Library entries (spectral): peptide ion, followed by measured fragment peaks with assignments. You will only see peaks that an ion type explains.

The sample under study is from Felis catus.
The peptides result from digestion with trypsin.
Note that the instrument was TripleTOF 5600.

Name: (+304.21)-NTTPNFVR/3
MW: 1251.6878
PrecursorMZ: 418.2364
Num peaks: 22
158.093 6 y1-NH3
175.120 25 y1
184.108 5 int. PN-CO
212.104 35 int. PN
219.149 7 int. FV-CO
234.124 9 int. NF-CO
247.144 3 int. FV
257.161 9 y2-NH3
262.118 6 int. NF
274.189 5 y2
359.172 24 int. PNF
361.189 5 int. NFV
391.258 5 a1
404.230 6 y3-NH3
421.255 13 y3
492.308 4 a2
502.292 5 b2-H2O
518.273 13 y4-NH3
520.305 10 b2
535.302 24 y4
615.330 10 y5-NH3
632.351 100 y5
P(correct): 0.99

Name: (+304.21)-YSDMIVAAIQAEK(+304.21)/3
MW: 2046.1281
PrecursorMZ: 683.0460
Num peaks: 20
104.054 3 imm. M
171.112 3 int. VA
242.151 6 int. IQ
305.210 8 whole tag
440.277 3 a1
451.315 23 y1
468.273 11 b1
562.349 5 y2-H2O
580.362 10 y2
651.402 18 y3
670.330 69 b3
761.445 6 y4-H2O
762.431 7 y4-NH3
779.460 3 y4
801.367 100 b4
892.536 4 y5
914.460 8 b5
1013.517 19 b6
1084.581 5 b7
1155.613 9 b8
P(correct): 0.99

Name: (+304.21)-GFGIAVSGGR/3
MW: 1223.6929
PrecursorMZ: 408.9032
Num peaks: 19
112.088 8 imm. R-NH3
158.093 36 y1-NH3
175.119 40 y1
215.116 10 y2-NH3
272.136 17 y3-NH3
289.163 11 y3
305.213 9 whole tag
359.168 15 y4-NH3
362.228 67 b1
376.195 49 y4
475.263 41 y5
481.314 7 a2
509.292 30 b2
538.324 7 a3
546.295 48 y6
566.321 100 b3
651.414 10 a4
679.420 11 b4
750.450 9 b5
P(correct): 0.99

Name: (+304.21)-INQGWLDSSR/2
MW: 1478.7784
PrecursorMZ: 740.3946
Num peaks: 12
158.092 11 y1-NH3
175.119 24 y1
349.185 100 y3
390.301 20 a1
418.294 59 b1
464.205 13 y4
532.337 20 b2
660.385 10 b3
820.402 19 y7
931.428 9 y8-NH3
948.446 13 y8
1062.492 67 y9
P(correct): 0.99

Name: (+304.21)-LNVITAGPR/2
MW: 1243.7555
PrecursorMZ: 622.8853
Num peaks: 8
175.119 9 y1
255.146 10 y2-NH3
312.165 10 y3-NH3
418.298 16 b1
501.279 9 y5
713.433 6 y7
827.479 35 y8
1244.760 100 parent
P(correct): 0.99